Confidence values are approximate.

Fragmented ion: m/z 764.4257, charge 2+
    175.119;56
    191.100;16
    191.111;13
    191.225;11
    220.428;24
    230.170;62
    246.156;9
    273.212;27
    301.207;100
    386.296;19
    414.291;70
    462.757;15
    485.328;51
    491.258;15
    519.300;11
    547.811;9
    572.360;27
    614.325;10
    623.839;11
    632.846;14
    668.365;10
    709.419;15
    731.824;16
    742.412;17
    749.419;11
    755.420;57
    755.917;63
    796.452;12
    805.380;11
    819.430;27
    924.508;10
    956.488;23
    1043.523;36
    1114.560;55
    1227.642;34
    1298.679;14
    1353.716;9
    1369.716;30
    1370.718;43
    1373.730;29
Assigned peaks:
175.119 y1
246.156 y2
491.258 y5
819.430 y8
956.488 y9
1043.523 y10
1114.560 y11
1227.642 y12
614.325 y12^2
301.207 b1
414.291 b2
485.328 b3
572.360 b4
709.419 b5
796.452 b6
924.508 b7
462.757 b7^2
519.300 b8^2
547.811 b9^2
632.846 b11-18^2
668.365 b12-18^2
273.212 a1
386.296 a2
755.420 p-18^2
755.917 p-17^2
230.170 cleaved tag
Candidates, best first: {"(tmt)-AIASHSQLGSTAR": "99%"}
Mods: a TMT 6/10/11-plex tag on the N-terminus | Precursor error: +0.0 ppm | Cleavages seen: 11 of 12

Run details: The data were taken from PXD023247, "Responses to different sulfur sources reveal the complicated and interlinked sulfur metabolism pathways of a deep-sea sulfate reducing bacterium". The analysed material came from Oceanidesulfovibrio marinus. Sample details: run type: fraction series; strain: CS1; material: cells. The proteins had been digested by trypsin. Peptides were fragmented with HCD and the spectra were recorded on Q Exactive Plus.